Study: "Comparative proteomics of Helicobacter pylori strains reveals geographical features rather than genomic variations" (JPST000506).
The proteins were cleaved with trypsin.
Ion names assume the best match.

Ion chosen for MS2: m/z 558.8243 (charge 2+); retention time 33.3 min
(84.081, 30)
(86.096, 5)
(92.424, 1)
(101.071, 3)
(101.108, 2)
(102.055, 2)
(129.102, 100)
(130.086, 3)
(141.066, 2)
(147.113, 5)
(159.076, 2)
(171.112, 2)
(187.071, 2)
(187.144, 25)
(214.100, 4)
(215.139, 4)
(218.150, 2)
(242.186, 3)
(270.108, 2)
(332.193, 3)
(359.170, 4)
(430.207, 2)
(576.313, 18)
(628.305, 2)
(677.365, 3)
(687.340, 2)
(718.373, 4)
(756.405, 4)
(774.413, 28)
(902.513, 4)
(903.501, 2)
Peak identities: 147.113 (y1 +K) | 218.150 (y2 +A) | 332.193 (y3 +N) | 576.313 (y5 +PF) | 677.365 (y6 +T) | 774.413 (y7 +P) | 902.513 (y8 +K) | 215.139 (b2 +TL) | 129.102 (y1-H2O) | 130.086 (y1-NH3) | 756.405 (y7-H2O) | 187.144 (a2) | 359.170 (int PFN) | 430.207 (int PFNA) | 628.305 (int PTPFNA) | 84.081 (immonium K-NH3) | 86.096 (immonium L/I) | 101.108 (immonium K)
Best candidate: TLKPTPFNAK 0.99
Chemical formula: C52H85N13O14
Calculated mass: 1115.6339 Da
Explained intensity: 89%
Cleavages seen: 7 of 9
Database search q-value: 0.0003
Organism: Helicobacter pylori
Order taken from the database: T1-L2, P6-F7